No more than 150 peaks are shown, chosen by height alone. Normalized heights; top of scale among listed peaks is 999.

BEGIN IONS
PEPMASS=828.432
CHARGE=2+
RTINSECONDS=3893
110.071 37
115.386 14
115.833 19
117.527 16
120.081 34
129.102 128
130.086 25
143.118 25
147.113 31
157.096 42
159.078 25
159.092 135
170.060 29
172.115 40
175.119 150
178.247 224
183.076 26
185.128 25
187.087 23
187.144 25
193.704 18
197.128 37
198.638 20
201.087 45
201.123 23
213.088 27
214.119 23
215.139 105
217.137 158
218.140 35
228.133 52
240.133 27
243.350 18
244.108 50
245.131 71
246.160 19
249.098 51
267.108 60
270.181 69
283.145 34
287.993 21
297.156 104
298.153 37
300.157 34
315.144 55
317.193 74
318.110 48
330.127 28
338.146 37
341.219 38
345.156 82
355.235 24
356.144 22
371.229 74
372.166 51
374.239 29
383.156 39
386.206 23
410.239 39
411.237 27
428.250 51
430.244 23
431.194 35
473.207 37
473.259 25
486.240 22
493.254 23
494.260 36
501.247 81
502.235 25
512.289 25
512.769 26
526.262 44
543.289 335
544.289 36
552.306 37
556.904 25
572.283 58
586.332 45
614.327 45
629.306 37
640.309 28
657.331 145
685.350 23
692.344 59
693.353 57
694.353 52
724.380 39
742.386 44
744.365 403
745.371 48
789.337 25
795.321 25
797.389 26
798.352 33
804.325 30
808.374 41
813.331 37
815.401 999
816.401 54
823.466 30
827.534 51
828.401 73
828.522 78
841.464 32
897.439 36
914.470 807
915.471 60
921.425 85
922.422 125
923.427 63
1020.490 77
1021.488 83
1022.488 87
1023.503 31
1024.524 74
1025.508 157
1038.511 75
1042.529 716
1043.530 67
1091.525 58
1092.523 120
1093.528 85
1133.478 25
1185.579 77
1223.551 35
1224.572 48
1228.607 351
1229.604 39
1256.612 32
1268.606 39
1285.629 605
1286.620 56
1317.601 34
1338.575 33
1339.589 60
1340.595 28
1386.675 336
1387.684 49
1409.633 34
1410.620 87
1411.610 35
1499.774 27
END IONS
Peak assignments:
175.119,y(1) +R
246.160,y(2) +A
317.193,y(3) +A
543.289,y(5) +PE
657.331,y(6) +N
744.365,y(7) +S
815.401,y(8) +A
914.470,y(9) +V
1042.529,y(10) +Q
1228.607,y(11) +W
1285.629,y(12) +G
1386.675,y(13) +T
157.096,b(2) +GV
270.181,b(3) +I
371.229,b(4) +T
428.250,b(5) +G
614.327,b(6) +W
742.386,b(7) +Q
841.464,b(8) +V
526.262,y(5)-NH3
640.309,y(6)-NH3
797.389,y(8)-H2O
897.439,y(9)-NH3
1024.524,y(10)-H2O
1025.508,y(10)-NH3
1268.606,y(12)-NH3
410.239,b(5)-H2O
724.380,b(7)-H2O
129.102,a(2)
586.332,a(6)
159.078,internal TG
183.076,internal EA-H2O
187.144,internal IT-CO
197.128,internal IT-H2O
201.087,internal EA
215.139,internal IT
228.133,internal QV
244.108,internal GW
315.144,internal WQ
345.156,internal TGW
372.166,internal GWQ
386.206,internal QVAS
159.092,Imm-W
544.289,y(5) M+1
745.371,y(7) M+1
816.401,y(8) M+1
915.471,y(9) M+1
1043.530,y(10) M+1
1229.604,y(11) M+1
1387.684,y(13) M+1
Sequences that fit:
* GVITGWQVASNPEAAR | high
Modified residues: none
Elemental formula: C72H114N22O23
Calculated mass: 1654.8427 Da
Matched intensity: 62%
Bond coverage: 13 of 15
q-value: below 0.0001
Measured neutral mass: 1654.849 Da
Order not shown by the fragments: G1-V2, P12-E13
Probably co-isolated: MLADMAVNDQAGFNR, 2+, precursor 826.88. Ions: b(2) 245.131, b(4) 431.194, y(4) 493.254, y(6) 692.344, y(9) 1020.490, y(10) 1091.525

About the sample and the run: Source organism: Moorella thermoacetica ATCC 39073. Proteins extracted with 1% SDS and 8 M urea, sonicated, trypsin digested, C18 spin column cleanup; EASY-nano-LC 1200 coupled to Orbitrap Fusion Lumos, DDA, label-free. The sample: strain: ATCC 39073. Digestion was done with trypsin. Setup: Orbitrap Fusion Lumos, HCD.